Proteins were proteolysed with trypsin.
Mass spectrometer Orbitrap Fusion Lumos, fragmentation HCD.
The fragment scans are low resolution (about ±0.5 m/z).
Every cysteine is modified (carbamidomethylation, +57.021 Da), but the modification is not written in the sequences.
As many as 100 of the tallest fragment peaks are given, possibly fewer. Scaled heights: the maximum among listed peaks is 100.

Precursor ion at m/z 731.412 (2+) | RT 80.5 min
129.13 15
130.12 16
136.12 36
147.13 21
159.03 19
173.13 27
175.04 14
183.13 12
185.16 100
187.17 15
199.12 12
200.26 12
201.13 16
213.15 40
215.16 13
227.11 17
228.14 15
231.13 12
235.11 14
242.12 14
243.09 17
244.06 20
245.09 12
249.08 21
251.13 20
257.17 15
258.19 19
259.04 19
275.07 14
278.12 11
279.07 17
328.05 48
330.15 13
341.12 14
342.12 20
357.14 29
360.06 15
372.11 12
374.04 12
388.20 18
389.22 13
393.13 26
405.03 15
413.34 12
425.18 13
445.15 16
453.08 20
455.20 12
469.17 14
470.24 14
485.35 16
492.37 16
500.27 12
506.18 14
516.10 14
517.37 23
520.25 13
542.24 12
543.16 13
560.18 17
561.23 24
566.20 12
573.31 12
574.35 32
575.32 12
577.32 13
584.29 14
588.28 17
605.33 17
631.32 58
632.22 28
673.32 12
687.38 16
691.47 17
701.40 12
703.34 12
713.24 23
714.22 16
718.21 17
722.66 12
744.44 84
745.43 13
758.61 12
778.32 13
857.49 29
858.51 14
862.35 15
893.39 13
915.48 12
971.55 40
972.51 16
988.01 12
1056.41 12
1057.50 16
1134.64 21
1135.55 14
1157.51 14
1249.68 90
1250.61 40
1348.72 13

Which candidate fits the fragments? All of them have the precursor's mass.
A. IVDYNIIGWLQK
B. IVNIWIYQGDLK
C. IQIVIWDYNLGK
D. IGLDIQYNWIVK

Candidate A, IVDYNIIGWLQK.

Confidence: very high, 99%
Identified fragments: y1-H2O 129.13, y1-NH3 130.12, immonium Y 136.12, y1 147.13, immonium W 159.03, a2 185.16, b2 213.15, y2-H2O 257.17, y2-NH3 258.19, y2 275.07, b3 328.05, y3 388.20, y4 574.35, y4 isotope 575.32, a5 577.32, b5-NH3 588.28, b5 605.33, y5 631.32, y5 isotope 632.22, b6-NH3 701.40, p-H2O++ 722.66, y6 744.44, y6 isotope 745.43, y7 857.49, y7 isotope 858.51, y8 971.55, y8 isotope 972.51, b9-NH3 1057.50, y9 1134.64, y9 isotope 1135.55, y10 1249.68, y10 isotope 1250.61, y11 1348.72